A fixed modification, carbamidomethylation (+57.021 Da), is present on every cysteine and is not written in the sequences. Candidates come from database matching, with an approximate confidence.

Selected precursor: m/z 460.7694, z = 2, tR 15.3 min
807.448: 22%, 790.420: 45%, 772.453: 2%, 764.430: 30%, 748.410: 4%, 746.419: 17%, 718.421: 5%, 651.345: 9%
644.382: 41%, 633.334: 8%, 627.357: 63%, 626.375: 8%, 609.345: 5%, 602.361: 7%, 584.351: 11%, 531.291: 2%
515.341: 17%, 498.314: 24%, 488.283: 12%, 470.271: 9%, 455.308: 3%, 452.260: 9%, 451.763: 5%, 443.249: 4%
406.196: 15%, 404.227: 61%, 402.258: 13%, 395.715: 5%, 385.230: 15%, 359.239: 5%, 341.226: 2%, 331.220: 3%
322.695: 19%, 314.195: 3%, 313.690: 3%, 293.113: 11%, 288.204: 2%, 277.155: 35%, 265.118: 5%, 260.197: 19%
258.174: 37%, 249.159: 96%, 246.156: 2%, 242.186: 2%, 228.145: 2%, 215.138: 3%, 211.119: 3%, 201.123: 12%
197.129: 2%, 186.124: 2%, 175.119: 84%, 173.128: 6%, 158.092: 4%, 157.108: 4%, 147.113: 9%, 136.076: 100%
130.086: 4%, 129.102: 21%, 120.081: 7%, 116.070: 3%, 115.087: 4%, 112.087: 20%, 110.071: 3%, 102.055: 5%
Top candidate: LYEIARR, probability 0.98
Chemical formula: C41H69N13O11
Precursor mass error: +0.3 ppm
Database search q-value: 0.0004
Identified fragments: {"175.119": "y1", "331.220": "y2", "402.258": "y3", "515.341": "y4", "258.174": "y4++", "644.382": "y5", "322.695": "y5++", "807.448": "y6", "404.227": "y6++", "277.155": "b2", "406.196": "b3", "746.419": "b6", "157.108": "y1-H2O", "158.092": "y1-NH3", "314.195": "y2-NH3", "385.230": "y3-NH3", "498.314": "y4-NH3", "626.375": "y5-H2O", "627.357": "y5-NH3", "313.690": "y5-H2O++", "790.420": "y6-NH3", "395.715": "y6-NH3++", "249.159": "a2", "718.421": "a6", "451.763": "precursor-H2O++", "452.260": "precursor-NH3++", "228.145": "int AR", "265.118": "int YE-CO", "293.113": "int YE", "470.271": "int EIAR", "102.055": "E immonium", "112.087": "R-NH3 immonium", "136.076": "Y immonium"}

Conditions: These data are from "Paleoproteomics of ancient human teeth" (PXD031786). Species of origin: Homo sapiens. Sample details: material: ancient tooth. Enzyme: trypsin. These spectra were measured on Orbitrap Exploris 480.